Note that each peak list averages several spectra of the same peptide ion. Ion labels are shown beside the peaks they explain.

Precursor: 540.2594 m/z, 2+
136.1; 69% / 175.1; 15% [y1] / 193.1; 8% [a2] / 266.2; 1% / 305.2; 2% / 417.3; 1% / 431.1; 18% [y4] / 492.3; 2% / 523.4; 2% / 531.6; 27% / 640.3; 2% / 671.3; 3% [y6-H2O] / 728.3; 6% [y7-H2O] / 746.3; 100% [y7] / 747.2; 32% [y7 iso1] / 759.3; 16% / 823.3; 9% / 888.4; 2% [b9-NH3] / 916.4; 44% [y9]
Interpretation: YGLGEENAAR, probability 90%
Chemical formula: C45H70N14O17
Calculated monoisotopic mass: 1078.5043 Da
Share of listed intensity explained: 64%
Bond coverage: 4 of 9
Order not shown by the fragments: G2-L3, G4-E6, N7-A9

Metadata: The specimen is from Zea mays. The experiment used HCD for fragmentation. MS2 resolution: low (0.5 m/z tolerance).